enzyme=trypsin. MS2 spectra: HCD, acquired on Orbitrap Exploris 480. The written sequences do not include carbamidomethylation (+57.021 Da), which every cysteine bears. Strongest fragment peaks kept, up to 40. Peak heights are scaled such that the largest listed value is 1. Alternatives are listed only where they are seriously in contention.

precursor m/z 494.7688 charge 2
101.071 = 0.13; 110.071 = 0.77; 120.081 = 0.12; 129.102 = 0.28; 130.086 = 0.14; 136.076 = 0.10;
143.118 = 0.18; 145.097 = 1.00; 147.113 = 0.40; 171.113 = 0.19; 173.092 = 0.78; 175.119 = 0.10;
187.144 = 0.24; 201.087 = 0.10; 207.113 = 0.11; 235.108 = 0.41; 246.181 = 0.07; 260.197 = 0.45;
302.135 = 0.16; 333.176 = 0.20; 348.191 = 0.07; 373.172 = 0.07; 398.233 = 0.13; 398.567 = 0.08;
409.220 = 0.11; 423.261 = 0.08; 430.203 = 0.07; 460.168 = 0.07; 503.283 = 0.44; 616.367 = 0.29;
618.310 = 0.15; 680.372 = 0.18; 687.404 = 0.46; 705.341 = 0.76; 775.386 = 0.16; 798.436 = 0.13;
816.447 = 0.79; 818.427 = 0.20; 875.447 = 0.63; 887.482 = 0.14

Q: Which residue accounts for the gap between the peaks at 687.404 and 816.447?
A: The gap equals 129.043 and corresponds to glutamate (E), which has a residue mass of 129.043.

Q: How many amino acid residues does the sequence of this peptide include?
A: Residues: 10.

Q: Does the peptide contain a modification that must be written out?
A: Modifications to report: none.

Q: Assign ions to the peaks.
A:
y1	147.113
y3	333.176
y5	503.283
y6	616.367
y7	687.404
y8	816.447
y9	887.482
b2	173.092
b3	302.135
b4	373.172
y1-H2O	129.102
y1-NH3	130.086
y8-H2O	798.436
a2	145.097
int. LG-CO	143.118
int. LG	171.113
int. AE	201.087

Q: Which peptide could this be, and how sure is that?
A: TAEALGLGEK (0.99)

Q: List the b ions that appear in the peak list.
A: b2, b3 and b4.

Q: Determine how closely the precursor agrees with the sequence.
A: Compared with the calculated m/z (494.7691), the error amounts to -0.6 ppm.

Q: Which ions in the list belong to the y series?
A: y1, y3, y5, y6, y7, y8 and y9.

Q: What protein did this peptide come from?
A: Fructose-bisphosphate aldolase (fbaA, A0A2A2UKN3, Streptomyces albidoflavus), residues 190 to 199; it is shared, with other genes numbering 1.